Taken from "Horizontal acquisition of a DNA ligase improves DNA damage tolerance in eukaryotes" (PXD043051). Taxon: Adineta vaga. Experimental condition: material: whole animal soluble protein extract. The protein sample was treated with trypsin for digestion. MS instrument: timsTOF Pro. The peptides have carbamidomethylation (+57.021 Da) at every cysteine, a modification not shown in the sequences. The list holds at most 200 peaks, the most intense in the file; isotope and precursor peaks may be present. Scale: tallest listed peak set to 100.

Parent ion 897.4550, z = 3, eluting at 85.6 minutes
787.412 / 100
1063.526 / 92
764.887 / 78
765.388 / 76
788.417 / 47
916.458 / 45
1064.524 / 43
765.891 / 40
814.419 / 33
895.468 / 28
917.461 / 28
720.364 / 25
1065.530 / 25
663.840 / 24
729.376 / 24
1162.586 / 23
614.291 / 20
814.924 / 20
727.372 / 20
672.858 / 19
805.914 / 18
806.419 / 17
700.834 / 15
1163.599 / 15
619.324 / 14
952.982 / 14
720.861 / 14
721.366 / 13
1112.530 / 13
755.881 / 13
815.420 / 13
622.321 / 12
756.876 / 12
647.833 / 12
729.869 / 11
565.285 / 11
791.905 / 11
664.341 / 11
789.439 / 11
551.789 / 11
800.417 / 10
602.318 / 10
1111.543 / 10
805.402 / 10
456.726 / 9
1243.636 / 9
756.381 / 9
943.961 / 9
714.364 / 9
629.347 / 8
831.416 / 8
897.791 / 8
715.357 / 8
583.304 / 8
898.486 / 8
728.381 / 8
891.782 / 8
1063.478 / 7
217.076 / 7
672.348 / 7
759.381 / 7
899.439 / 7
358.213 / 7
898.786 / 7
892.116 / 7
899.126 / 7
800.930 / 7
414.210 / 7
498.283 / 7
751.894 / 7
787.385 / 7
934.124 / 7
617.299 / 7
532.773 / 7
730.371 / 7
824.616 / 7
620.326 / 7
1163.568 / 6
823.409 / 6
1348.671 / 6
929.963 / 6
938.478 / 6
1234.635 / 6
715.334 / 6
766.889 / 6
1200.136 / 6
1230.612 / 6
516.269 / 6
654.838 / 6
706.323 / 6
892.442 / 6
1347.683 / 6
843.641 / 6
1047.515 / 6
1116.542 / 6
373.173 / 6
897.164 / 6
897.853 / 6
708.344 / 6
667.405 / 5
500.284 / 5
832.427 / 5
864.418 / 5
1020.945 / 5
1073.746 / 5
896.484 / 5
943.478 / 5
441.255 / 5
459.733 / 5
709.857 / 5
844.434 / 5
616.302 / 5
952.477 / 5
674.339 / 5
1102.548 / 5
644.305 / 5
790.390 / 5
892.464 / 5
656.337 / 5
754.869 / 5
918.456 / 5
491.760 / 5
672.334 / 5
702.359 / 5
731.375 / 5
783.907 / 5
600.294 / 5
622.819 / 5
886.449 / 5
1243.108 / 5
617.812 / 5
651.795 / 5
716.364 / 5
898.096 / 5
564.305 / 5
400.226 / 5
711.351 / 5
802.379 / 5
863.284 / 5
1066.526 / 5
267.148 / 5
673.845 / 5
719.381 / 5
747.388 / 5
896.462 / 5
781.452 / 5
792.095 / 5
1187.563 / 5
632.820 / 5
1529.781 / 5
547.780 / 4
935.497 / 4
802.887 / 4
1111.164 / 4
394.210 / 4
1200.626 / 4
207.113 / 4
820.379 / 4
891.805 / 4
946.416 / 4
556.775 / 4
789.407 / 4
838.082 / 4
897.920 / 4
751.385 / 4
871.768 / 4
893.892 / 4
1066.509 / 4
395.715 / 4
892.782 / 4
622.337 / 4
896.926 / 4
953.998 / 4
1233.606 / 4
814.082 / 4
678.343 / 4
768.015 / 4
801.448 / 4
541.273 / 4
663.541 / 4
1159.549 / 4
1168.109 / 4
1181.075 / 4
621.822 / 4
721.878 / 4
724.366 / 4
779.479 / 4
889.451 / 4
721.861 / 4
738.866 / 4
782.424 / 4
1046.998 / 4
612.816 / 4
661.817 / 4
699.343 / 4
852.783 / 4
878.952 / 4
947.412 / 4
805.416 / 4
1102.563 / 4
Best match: AYHELLSVSEITNAVFEPANQMVK (0.90)
Mods: none; Formula: C120H188N30O38S; Mass error: +0.4 ppm; Explained intensity: 53%
Matched peaks: a(2) 207.11 | y(7)(2+) 394.21 | b(9)-H2O(2+) 491.76 | b(10)(2+) 565.29 | b(11)-H2O(2+) 612.82 | b(5) 614.29 | y(5) 619.32 | y(5) 13C 620.33 | b(11)(2+) 621.82 | b(12)(2+) 672.35 | y(12)(2+) 674.34 | b(13)-H2O(2+) 720.36 | b(13)-H2O(2+) 13C 720.86 | b(13)-H2O(2+) 13C2 721.37 | b(6) 727.37 | b(6) 13C 728.38 | b(13)(2+) 729.38 | b(14)-H2O(2+) 755.88 | b(14)-H2O(2+) 13C 756.38 | b(14)-H2O(2+) 13C2 756.88 | b(14)(2+) 764.89 | b(14)(2+) 13C 765.39 | b(14)(2+) 13C2 765.89 | y(7) 787.41 | y(7) 13C 788.42 | b(15)-H2O(2+) 805.40 | b(15)-NH3(2+) 805.91 | b(15)-NH3(2+) 13C 806.42 | b(7) 814.42 | b(7) 13C 815.42 | b(16)-H2O(2+) 878.95 | y(16)(2+) 889.45 | p-NH3(3+) 891.78 | p-NH3(3+) 13C 892.12 | b(8)-H2O 895.47 | y(8)-NH3 899.44 | y(8) 916.46 | y(8) 13C 917.46 | y(17)-H2O(2+) 929.96 | b(17)-H2O(2+) 943.48 | b(17)-NH3(2+) 943.96 | b(17)(2+) 952.48 | y(9) 1063.53 | y(9) 13C 1064.52 | y(9) 13C2 1065.53 | y(9) 13C3 1066.53 | b(10)-H2O 1111.54 | y(10) 1162.59 | y(10) 13C 1163.60 | y(12) 1347.68